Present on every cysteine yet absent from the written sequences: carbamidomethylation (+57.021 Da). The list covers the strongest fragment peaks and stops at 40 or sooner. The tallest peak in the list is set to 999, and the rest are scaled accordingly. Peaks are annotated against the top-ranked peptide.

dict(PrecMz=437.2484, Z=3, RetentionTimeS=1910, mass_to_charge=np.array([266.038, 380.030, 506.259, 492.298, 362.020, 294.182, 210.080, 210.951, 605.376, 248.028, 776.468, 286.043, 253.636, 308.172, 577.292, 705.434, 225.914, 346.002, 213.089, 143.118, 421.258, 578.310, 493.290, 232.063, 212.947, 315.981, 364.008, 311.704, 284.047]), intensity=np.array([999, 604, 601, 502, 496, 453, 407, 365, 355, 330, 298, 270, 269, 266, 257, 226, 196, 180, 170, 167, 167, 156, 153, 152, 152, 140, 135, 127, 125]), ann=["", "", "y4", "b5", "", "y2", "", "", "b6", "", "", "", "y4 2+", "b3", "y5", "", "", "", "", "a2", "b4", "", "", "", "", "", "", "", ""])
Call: AVHIALQAPDFK, 99%
Modified residues: none; Molecular formula: C61H96N16O16; Calculated mass: 1308.7190 Da; Mass error: +3.3 ppm; Intensity explained: 35%; Bond coverage: 7 of 11; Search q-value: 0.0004; Stretches of unproven order: A1-H3, P9-D10, F11-K12

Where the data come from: The enzyme used for digestion was trypsin. The instrument was Q Exactive HF, and the fragmentation method was HCD.